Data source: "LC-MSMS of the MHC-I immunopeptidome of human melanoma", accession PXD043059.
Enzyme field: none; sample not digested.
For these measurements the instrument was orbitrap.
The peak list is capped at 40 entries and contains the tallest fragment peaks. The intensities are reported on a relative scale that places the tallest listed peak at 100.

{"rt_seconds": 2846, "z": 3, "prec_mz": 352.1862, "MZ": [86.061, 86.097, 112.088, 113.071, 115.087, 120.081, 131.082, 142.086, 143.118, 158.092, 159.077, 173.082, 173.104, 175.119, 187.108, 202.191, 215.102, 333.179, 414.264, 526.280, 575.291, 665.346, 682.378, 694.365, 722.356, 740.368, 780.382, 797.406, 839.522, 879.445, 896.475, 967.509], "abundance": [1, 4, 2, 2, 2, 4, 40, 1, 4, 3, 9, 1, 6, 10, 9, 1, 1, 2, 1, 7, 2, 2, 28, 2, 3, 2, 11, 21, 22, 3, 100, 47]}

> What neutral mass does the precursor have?
A neutral mass of 1053.537 Da follows from (m/z − 1.00728) × 3.

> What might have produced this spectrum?
SAVDRGFFR
How sure: 99%
Could also be: none

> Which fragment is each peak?
mz,ion
896.475,y7
967.509,y8
131.082,a2
682.378,y5
797.406,y6
780.382,y6-NH3
175.119,y1
187.108,internal-VD-CO
159.077,b2
526.280,y4
120.081,immonium F
879.445,y7-NH3
158.092,y1-NH3
112.088,immonium R-NH3
333.179,y5-NH3++
665.346,y5-NH3
215.102,internal-VD

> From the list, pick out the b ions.
b2.

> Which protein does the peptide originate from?
DNA-directed RNA polymerase II subunit RPB2 (POLR2B, P30876), residues 799 to 807.

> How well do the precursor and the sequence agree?
We calculate m/z 352.1858, so the error is +1.1 ppm.